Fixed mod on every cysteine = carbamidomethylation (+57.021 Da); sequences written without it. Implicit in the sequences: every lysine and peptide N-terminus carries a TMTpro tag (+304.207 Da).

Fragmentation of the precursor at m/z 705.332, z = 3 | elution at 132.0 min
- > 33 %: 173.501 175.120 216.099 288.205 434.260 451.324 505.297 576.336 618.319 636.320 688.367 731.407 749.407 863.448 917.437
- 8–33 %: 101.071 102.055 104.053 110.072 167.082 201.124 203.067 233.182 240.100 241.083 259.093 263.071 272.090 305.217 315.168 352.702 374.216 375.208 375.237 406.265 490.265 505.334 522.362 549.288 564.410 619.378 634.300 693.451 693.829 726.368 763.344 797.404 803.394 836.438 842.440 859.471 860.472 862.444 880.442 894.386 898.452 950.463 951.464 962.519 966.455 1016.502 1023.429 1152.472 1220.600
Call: TVNEDVEEMEMEQAR, confident
Mods: only the fixed ones | Chemical formula: C79[13C]7H141N21[15N]2O34S2 | Monoisotopic mass: 2112.9628 Da | Matched intensity: 26% | Bond coverage: 11 of 14 | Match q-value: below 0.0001 | Neutral mass: 2112.974 Da | Order not shown by the fragments: E4-D5, M11-E12, Q13-A14
Marked peaks: 863.448 -> b(5)+; 175.120 -> y(1)+; 763.344 -> y(6)+; 894.386 -> y(7)+; 634.300 -> y(5)+; 406.265 -> b(1)+; 1152.472 -> y(9)+; 102.055 -> immonium E; 1023.429 -> y(8)+; 305.217 -> whole tag; 505.334 -> b(2)+; 619.378 -> b(3)+; 962.519 -> b(6)+; 101.071 -> immonium Q; 1220.600 -> b(8)+; 104.053 -> immonium M; 374.216 -> y(3)+

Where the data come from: Source species: Mus musculus. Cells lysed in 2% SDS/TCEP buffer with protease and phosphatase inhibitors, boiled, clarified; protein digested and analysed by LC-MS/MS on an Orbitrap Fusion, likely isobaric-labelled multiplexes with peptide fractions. Digested with trypsin. Instrument = Orbitrap Fusion; fragmentation = HCD.